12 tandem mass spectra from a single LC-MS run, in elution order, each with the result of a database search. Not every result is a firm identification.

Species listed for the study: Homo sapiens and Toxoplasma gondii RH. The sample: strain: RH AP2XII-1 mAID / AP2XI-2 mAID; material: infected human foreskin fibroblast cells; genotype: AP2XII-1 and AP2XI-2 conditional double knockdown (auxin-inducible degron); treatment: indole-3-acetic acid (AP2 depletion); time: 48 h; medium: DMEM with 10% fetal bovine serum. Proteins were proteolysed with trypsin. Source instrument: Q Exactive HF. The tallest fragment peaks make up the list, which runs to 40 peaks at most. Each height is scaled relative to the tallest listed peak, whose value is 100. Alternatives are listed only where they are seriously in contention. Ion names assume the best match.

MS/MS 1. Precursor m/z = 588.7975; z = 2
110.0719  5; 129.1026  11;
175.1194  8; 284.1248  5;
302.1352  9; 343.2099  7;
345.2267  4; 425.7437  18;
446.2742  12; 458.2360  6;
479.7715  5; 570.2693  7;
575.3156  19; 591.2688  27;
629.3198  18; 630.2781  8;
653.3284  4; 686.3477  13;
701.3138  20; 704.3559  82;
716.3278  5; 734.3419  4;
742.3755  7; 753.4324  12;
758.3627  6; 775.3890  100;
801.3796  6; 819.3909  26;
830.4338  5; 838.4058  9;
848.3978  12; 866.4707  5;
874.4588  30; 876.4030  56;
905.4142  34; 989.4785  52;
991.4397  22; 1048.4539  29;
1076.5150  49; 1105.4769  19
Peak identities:
ion	m/z
y(1) +R	175.12
y(4) +C[+57.0215]QQ	591.27
y(5) +L	704.36
y(6) +A	775.39
y(7) +V	874.46
y(8) +D	989.48
y(9) +S	1076.52
b(3) +VSD	302.14
y(6)-NH3	758.36
b(3)-H2O	284.12
Proposed sequence: VSDVALC[+57.0215]QQR as its M+1 isotope
Estimated confidence: very high
Order taken from the database: C7-Q9

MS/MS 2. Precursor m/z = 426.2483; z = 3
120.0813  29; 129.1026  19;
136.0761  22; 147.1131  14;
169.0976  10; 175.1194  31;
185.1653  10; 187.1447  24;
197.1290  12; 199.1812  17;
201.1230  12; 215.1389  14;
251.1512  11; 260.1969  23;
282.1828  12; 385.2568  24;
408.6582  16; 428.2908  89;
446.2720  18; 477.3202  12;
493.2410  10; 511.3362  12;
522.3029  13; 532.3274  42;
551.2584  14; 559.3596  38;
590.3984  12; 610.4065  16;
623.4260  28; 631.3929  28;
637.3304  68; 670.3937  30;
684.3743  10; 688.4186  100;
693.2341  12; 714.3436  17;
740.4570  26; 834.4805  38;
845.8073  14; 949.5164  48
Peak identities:
ion	m/z
y(1) +K	147.11
y(3) +NK[+57.0215]	446.27
y(4) +I	559.36
y(6) +FQ	834.48
y(7) +D	949.52
b(2) +LT	215.14
y(1)-H2O	129.10
y(5)-NH3	670.39
b(2)-H2O	197.13
a(2)	187.14
immonium F	120.08
Proposed sequence: LTLDFQINK[+57.0215]K
Estimated confidence: moderate

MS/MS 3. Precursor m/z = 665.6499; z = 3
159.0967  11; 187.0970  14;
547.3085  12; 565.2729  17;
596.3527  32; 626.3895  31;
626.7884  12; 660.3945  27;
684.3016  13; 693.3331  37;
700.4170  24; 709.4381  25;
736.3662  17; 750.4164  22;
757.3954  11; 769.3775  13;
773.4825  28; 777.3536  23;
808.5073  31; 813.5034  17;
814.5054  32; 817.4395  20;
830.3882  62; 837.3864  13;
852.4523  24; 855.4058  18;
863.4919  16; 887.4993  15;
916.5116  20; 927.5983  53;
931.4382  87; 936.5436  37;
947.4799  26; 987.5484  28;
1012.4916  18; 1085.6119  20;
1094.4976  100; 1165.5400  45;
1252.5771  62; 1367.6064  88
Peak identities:
ion	m/z
y(4)	565.27
y(5) +Q	693.33
y(7) +TH	931.44
y(8) +Y	1094.50
y(10) +SA	1252.58
y(10)++	626.79
y(11) +D	1367.61
y(11)++	684.30
y(13)++ +SV	777.35
y(15)++ +GV	855.41
b(11)	1165.54
Proposed sequence: VWGVSVDSAYTHQAW[+31.9898]TR
Estimated confidence: high
Error: -0.2 ppm; Protein: Peroxiredoxin 3 (BN1205_025170, A0A0F7V1V9); Protein positions: 155-171; Species: Toxoplasma gondii; Order taken from the database: V1-W2, G3-V4, S5-V6, S8-A9, A14-R17

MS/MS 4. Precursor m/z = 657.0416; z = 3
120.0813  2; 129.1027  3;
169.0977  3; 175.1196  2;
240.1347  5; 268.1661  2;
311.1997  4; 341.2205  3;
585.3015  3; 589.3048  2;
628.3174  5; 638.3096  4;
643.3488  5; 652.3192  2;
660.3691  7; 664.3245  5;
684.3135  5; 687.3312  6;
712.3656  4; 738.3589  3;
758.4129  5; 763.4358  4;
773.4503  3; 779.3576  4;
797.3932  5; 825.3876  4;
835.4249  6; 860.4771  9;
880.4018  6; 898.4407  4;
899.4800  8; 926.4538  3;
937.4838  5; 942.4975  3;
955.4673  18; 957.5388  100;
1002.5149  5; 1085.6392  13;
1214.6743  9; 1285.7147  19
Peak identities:
ion	m/z
y(1) +R	175.12
y(6)	660.37
y(7) +I	773.45
y(8) +S	860.48
y(9) +P	957.54
y(10) +K	1085.64
y(11) +E	1214.67
y(12) +A	1285.71
y(14)++ +MV	758.41
b(2) +AP	169.10
b(3) +A	240.13
int(PAV)	268.17
Proposed sequence: APAVLMVAEKPSIAETIAR as its M+2 isotope
Estimated confidence: very high
Order taken from the database: A1-P2, V4-L5, M6-V7, A14-A18

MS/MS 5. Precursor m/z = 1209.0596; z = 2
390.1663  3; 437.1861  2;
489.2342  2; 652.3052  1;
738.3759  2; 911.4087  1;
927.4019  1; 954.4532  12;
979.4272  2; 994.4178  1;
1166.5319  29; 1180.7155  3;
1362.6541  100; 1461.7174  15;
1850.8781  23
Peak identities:
ion	m/z
y(6)	738.38
y(8) +SE	954.45
y(10) +PD	1166.53
y(12) +PV	1362.65
y(13) +V	1461.72
y(16) +PEY	1850.88
b(3) +YLC[+57.0215]	437.19
int(PEY)	390.17
int(PEYV)	489.23
Proposed sequence: YLC[+57.0215]EPEYVPVPDSEYTGELR as its M+1 isotope
Estimated confidence: high
Order taken from the database: Y1-C3, P5-Y7, P9-V10, P11-D12, S13-E14, Y15-R20

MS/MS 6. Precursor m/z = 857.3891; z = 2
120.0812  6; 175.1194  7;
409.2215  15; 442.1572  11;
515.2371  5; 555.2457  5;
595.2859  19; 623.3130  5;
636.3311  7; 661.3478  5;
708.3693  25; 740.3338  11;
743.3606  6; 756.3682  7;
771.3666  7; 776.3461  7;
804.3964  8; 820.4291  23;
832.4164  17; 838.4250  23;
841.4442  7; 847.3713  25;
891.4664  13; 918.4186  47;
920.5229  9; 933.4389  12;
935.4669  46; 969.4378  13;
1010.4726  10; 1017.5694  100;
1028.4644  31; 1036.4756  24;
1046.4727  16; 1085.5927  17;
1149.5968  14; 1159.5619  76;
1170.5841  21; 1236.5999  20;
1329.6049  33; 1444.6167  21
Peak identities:
ion	m/z
y(1) +R	175.12
y(3) +SF	409.22
y(5) +AD	595.29
y(7) +HD	847.37
y(8) +A	918.42
y(9) +Q	1046.47
y(10) +L	1159.56
b(4)	442.16
b(5) +I	555.25
y(9)-H2O	1028.46
immonium F	120.08
Proposed sequence: DPNDILQAHDADSFR
Estimated confidence: high
Error: -6.9 ppm; Protein: methionine--tRNA ligase (BN1205_083160, B9QDZ9); Protein positions: 579-593; Species: Toxoplasma gondii; Peptide ends: one end was not made by the enzyme; Order taken from the database: D1-D4, H9-D10, A11-D12, S13-F14

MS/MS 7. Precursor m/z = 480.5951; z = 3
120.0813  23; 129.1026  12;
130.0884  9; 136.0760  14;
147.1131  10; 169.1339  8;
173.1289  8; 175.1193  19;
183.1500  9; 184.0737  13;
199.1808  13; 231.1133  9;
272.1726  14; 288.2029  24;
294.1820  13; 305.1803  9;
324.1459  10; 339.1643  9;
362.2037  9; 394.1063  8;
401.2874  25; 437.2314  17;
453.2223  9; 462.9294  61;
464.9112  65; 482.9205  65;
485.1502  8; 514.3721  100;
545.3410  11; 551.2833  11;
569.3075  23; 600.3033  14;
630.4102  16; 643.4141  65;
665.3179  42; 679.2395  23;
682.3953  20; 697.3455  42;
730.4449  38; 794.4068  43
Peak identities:
ion	m/z
y(1) +R	175.12
y(2) +L	288.20
y(3) +I	401.29
y(4) +L	514.37
y(5) +E	643.41
b(2) +WH	324.15
b(3) +I	437.23
b(5) +NN	665.32
Proposed sequence: WHINNMELILR as its M+1 isotope
Estimated confidence: very high
Protein: NOT2/NOT3/NOT5 domain-containing protein (BN1205_022630, B6KJY8); Protein positions: 180-190; Species: Toxoplasma gondii; Order taken from the database: W1-H2

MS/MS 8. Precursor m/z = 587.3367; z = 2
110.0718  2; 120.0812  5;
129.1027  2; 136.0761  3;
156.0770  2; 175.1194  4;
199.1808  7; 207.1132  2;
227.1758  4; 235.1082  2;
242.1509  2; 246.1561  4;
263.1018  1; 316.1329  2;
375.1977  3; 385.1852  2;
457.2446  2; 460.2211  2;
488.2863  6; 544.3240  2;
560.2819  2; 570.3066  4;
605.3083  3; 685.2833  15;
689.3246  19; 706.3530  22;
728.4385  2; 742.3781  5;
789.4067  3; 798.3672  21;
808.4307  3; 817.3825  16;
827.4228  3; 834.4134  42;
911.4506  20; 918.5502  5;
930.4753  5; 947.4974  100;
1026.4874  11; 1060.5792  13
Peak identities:
ion	m/z
y(1) +R	175.12
y(2) +A	246.16
y(3) +E	375.20
y(4) +L	488.29
y(5) +W[+31.9898]	706.35
y(6) +Q	834.41
y(7) +L	947.50
y(8) +L	1060.58
b(2) +LL	227.18
y(5)-NH3	689.32
y(6)-NH3	817.38
y(7)-NH3	930.48
a(2)	199.18
int(LQ)	242.15
int(LQW[+31.9898])	460.22
Proposed sequence: LLLQW[+31.9898]LEAR
Estimated confidence: high
Error: +3.0 ppm; Protein: Clathrin heavy chain (BN1205_084360, B9PTE8); Protein positions: 887-895; Species: Toxoplasma gondii; Order taken from the database: none

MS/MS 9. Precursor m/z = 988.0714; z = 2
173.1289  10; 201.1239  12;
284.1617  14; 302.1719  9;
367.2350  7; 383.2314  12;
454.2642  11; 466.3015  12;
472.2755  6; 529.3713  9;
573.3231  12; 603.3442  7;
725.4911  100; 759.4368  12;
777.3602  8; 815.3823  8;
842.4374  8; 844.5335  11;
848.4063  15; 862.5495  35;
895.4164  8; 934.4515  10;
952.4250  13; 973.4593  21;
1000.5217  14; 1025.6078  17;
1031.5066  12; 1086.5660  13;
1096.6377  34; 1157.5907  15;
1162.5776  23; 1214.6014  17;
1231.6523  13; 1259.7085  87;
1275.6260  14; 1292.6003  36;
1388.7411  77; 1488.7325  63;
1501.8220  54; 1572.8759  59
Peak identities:
ion	m/z
y(5)	529.37
y(7) +PV	725.49
y(8) +H	862.55
y(9) +Y	1025.61
y(10) +A	1096.64
y(11) +Y	1259.71
y(12) +E	1388.74
y(13) +L	1501.82
y(14) +A	1572.88
b(2) +TV	201.12
b(3) +T	302.17
b(5) +VA	472.28
b(3)-H2O	284.16
b(4)-H2O	383.23
b(5)-H2O	454.26
a(2)	173.13
int(PVIG)	367.24
int(PVIGV)	466.30
Proposed sequence: TVTVALEYAYHPVIGVIK as its M+2 isotope
Estimated confidence: very high
Protein: Signal peptidase complex subunit 3 (TGRH88_057300, A0A7J6JVM0); Protein positions: 136-153; Species: Toxoplasma gondii; Order taken from the database: T1-V2, P12-V13, I14-K18

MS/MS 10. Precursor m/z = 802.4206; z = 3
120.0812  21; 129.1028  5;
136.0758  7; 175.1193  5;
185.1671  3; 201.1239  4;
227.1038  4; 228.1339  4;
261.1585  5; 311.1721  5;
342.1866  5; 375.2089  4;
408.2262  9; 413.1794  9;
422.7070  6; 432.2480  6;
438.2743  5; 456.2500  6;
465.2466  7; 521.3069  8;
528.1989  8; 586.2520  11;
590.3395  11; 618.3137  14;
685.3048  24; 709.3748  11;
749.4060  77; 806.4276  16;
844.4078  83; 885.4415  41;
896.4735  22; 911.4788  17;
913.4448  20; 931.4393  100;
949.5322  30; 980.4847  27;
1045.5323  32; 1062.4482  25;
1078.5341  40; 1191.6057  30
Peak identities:
ion	m/z
y(4)	432.25
y(6) +GE	618.31
y(8) +PE	844.41
y(8)++	422.71
y(9) +S	931.44
y(11) +FL	1191.61
b(6)	586.25
b(7) +V	685.30
b(9) +SL	885.44
y(1)-H2O	129.10
y(9)-H2O	913.44
int(SL)	201.12
int(PE)	227.10
int(QV)	228.13
int(PEGED)	528.20
immonium F	120.08
Proposed sequence: TSGPDQVSLLITFLSPEGEDAVK as its M+2 isotope
Estimated confidence: high
Protein: Putative transmembrane protein (BN1205_109110, V4ZDT2); Protein positions: 688-710; Species: Toxoplasma gondii; Order taken from the database: T1-Q6, S8-L9, L10-T12, F13-L14, P16-E17, G18-E19, D20-K23

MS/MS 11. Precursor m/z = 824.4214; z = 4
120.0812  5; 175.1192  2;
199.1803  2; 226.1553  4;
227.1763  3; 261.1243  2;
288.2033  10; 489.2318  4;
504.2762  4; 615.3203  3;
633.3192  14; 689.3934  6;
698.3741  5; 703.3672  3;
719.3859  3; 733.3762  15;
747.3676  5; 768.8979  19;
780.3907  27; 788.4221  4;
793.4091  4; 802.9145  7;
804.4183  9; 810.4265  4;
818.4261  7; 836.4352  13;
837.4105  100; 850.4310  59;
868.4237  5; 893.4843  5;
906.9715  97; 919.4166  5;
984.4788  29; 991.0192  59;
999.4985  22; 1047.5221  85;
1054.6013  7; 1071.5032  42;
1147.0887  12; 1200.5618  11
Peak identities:
ion	m/z
y(1) +R	175.12
y(2) +L	288.20
y(4) +TD	504.28
y(5) +E	633.32
y(6) +F	780.39
y(7) +G	837.41
y(8) +F	984.48
y(9) +S	1071.50
y(10) +E	1200.56
b(11)++	615.32
b(13)++ +VH	733.38
b(14)++ +A	768.90
b(15)++ +Y	850.43
b(16)++ +L	906.97
b(18)++ +PA	991.02
b(21)-NH3++	1147.09
int(PK)	226.16
immonium F	120.08
Proposed sequence: DM[+15.9949]PKPGTPLYIVHAYLPAIESFGFETDLR as its M+1 isotope
Estimated confidence: moderate
Also possible: DMPKP[+15.9949]GTPLYIVHAYLPAIESFGFETDLR as its M+1 isotope, very low
Same sequence; the site is what is uncertain.

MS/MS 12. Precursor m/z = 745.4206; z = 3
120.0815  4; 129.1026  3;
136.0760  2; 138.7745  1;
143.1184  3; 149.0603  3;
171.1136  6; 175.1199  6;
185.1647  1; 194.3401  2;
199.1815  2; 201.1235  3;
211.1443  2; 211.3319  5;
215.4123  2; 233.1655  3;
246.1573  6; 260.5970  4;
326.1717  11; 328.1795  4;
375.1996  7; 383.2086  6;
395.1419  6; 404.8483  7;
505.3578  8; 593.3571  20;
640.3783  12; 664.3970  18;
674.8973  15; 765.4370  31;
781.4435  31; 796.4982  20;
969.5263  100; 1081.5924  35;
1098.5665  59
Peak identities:
ion	m/z
y(1) +R	175.12
y(2) +A	246.16
y(3) +H	383.21
y(5) +PL	593.36
y(6) +A	664.40
y(7) +T	765.44
y(9) +GF	969.53
y(10) +E	1098.57
y(21)++	1081.59
b(2) +AV	171.11
a(2)	143.12
int(PL)	211.14
int(PLD)	326.17
immonium F	120.08
Proposed sequence: AVAPLDTALGLLEGFTAPLHAR as its M+1 isotope
Estimated confidence: high
Protein: Uncharacterized protein (BN1205_024880, B6KJF8); Protein positions: 1703-1724; Species: Toxoplasma gondii; Order taken from the database: A3-L12, G14-F15, P18-L19